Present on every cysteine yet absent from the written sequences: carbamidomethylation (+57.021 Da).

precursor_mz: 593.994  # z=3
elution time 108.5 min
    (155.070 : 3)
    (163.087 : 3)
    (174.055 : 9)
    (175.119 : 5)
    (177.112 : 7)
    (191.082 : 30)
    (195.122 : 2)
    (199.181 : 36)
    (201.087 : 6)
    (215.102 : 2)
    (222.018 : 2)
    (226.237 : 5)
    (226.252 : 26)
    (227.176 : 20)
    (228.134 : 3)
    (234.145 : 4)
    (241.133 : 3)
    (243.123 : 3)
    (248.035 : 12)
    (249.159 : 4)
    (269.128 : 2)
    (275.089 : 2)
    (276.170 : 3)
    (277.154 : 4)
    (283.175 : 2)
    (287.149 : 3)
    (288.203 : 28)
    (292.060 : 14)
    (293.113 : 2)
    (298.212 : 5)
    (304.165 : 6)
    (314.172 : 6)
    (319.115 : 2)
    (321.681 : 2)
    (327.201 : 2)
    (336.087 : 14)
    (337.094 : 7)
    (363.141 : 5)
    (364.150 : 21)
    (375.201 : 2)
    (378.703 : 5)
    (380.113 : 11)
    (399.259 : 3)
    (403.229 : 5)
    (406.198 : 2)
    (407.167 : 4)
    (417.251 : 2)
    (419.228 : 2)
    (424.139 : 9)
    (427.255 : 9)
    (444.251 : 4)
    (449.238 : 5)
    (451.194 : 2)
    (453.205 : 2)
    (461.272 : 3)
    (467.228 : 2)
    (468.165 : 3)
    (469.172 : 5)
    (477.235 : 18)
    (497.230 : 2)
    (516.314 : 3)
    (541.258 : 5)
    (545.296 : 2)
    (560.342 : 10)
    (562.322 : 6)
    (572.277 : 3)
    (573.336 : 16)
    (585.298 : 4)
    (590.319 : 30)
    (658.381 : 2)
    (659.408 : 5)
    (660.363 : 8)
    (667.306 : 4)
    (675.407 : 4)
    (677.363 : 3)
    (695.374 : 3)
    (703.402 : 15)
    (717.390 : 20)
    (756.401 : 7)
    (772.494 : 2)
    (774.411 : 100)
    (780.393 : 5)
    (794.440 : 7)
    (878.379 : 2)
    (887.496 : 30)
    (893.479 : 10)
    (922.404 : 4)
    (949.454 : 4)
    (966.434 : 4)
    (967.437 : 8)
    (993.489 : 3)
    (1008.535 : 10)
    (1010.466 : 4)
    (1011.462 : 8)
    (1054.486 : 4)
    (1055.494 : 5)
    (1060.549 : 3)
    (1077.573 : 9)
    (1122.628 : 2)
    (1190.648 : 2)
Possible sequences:
- IIAEYIW[Trp->Kynurenin]IGGSGIDLR: strong
PTMs: oxidation to kynurenine on W7 | Elemental formula: C82H130N20O24 | Monoisotopic mass: 1778.9567 Da | Intensity explained: 59% | Bond coverage: 14 of 15 | Order not shown by the fragments: none
Labelled peaks:
y1	175.119
a2	199.181
AE internal	201.087
b2	227.176
IGG internal	228.134
YI-CO internal	249.159
IW[Trp->Kynurenin]-CO internal	276.170
YI internal	277.154
y2	288.203
EY internal	293.113
b3	298.212
IW[Trp->Kynurenin] internal	304.165
IAE internal	314.172
y6-H2O(2+)	321.681
AEY internal	364.150
y8-H2O(2+)	378.703
a4	399.259
y3	403.229
EYI internal	406.198
IW[Trp->Kynurenin]I internal	417.251
b4	427.255
y9(2+)	444.251
YIW[Trp->Kynurenin] internal	467.228
IAEY internal	477.235
y4	516.314
a5	562.322
y5	573.336
b5	590.319
y6	660.363
a6	675.407
y12(2+)	677.363
b6	703.402
y7	717.390
y8-H2O	756.401
y8	774.411
y9	887.496
b7	893.479
y10-NH3	1060.549
y10	1077.573
y11	1190.648

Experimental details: This one is from Arabidopsis thaliana. Sample details: strain: Col-0; genotype: wild type; material: shoot; treatment: abscisic acid (ABA); dose: 50 µM; time: 90 min; extract: phosphopeptide enrichment (HAMMOC). The sample was digested using trypsin. Acquired on Q Exactive with HCD.